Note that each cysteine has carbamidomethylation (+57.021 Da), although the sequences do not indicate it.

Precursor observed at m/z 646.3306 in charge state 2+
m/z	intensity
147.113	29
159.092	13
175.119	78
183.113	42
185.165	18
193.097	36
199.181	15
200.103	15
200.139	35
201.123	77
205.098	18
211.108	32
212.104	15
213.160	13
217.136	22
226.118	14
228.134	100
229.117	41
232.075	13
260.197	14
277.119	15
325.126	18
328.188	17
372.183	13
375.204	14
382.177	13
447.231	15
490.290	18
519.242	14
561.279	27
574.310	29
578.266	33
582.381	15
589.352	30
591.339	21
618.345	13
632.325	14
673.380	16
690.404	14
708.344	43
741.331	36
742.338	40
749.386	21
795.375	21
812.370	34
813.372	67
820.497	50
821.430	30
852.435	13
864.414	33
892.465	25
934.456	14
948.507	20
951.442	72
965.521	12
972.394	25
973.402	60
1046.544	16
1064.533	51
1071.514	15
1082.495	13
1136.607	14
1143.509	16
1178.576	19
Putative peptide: INLSDMQTEIK
Match confidence: high
Not ruled out: none in contention
Chemical formula: C54H94N14O20S | Species: Homo sapiens | Measured neutral mass: 1290.647 Da
Labelled peaks:
m/z 147.113: y1+
m/z 200.139: a2+
m/z 211.108: b2-NH3+
m/z 228.134: b2+
m/z 260.197: y2+
m/z 490.290: y4+
m/z 618.345: y5+
m/z 749.386: y6+
m/z 864.414: y7+
m/z 951.442: y8+
m/z 1064.533: y9+
m/z 1178.576: y10+

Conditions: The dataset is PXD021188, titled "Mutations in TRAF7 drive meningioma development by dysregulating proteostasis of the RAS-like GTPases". Taxon: Homo sapiens. The sample: material: primary meningeal cells; extract: tryptic digest, total proteome. Cleavage enzyme: trypsin. Spectrometer: Q Exactive HF.